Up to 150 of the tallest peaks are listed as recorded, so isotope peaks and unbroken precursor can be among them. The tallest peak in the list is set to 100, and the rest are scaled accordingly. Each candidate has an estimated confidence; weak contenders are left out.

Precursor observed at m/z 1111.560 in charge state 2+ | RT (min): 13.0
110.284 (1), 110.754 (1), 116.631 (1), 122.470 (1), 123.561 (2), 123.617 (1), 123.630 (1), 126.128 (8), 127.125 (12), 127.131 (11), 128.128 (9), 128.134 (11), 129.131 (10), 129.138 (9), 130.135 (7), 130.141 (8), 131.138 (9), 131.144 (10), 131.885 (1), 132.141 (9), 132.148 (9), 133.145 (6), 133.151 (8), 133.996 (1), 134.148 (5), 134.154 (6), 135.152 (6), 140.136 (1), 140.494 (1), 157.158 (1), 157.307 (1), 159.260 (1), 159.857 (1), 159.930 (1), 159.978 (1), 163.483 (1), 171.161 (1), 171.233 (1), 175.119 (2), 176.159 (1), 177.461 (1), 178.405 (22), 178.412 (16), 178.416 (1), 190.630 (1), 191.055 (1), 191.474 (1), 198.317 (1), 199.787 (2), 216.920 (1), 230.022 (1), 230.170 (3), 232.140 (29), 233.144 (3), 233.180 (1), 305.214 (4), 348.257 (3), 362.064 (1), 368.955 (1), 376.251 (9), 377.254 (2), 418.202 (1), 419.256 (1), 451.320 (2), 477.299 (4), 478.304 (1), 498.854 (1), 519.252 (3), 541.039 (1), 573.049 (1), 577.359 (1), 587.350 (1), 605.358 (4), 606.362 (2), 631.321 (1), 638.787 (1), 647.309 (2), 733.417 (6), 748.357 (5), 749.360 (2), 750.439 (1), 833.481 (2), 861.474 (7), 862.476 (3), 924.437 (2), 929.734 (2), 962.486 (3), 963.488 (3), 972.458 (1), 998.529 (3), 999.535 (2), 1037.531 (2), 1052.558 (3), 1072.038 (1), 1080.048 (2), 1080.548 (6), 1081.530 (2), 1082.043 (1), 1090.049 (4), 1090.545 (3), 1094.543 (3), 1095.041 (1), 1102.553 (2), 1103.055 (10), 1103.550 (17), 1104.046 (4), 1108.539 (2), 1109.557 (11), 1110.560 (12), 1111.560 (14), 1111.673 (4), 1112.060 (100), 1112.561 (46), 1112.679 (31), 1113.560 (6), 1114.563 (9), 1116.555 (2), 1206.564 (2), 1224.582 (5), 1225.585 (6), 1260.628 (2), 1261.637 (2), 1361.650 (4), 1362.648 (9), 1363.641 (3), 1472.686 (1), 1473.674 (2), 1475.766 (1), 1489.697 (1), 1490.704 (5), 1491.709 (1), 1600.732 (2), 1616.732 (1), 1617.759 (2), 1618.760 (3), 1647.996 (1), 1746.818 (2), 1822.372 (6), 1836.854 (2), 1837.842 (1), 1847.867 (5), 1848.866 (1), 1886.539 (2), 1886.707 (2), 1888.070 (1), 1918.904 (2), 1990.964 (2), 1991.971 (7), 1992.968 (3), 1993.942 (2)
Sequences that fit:
1. [TMTpro]-ATQQQHDFTLTQTADGR (confident)
Mods: a TMTpro tag on the N-terminus
Formula: C87[13C]7H149N27[15N]2O33
Calculated mass: 2221.1048 Da
Bond coverage: 14 of 16
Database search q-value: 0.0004
Protein match: DNA-dependent protein kinase catalytic subunit (PRKDC, P78527)
Precursor neutral mass: 2221.105 Da
Order taken from the database: T9-L10, A14-D15
Peaks accounted for:
126.128 → reporter
127.125 → reporter
127.131 → reporter
128.128 → reporter
128.134 → reporter
129.131 → reporter
129.138 → reporter
130.135 → reporter
130.141 → reporter
131.138 → reporter
131.144 → reporter
132.141 → reporter
132.148 → reporter
133.145 → reporter
133.151 → reporter
134.148 → reporter
134.154 → reporter
135.152 → reporter
175.119 → y1
232.140 → y2
233.144 → y2 isotope
305.214 → whole tag
348.257 → a1
376.251 → b1
377.254 → b1 isotope
418.202 → y4
477.299 → b2
478.304 → b2 isotope
519.252 → y5
577.359 → a3
587.350 → b3-H2O
605.358 → b3
606.362 → b3 isotope
647.309 → y6
733.417 → b4
748.357 → y7
749.360 → y7 isotope
833.481 → a5
861.474 → b5
862.476 → b5 isotope
962.486 → y9
963.488 → y9 isotope
998.529 → b6
999.535 → b6 isotope
1102.553 → parent-H2O++
1103.055 → parent-NH3++
1103.550 → parent-NH3++ isotope
1104.046 → parent-NH3++ 2nd isotope
1109.557 → y10
1110.560 → y10 isotope
1111.560 → parent++
1206.564 → y11-H2O
1224.582 → y11
1225.585 → y11 isotope
1260.628 → b8
1261.637 → b8 isotope
1361.650 → y12
1472.686 → y13-NH3
1489.697 → y13
1600.732 → y14-NH3
1617.759 → y14
1618.760 → y14 isotope
1990.964 → b15

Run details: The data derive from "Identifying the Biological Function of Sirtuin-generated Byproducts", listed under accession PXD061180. Organism: Homo sapiens. Proteins were digested with trypsin. The peptide ions were fragmented by HCD; the mass spectrometer was Orbitrap Fusion Lumos.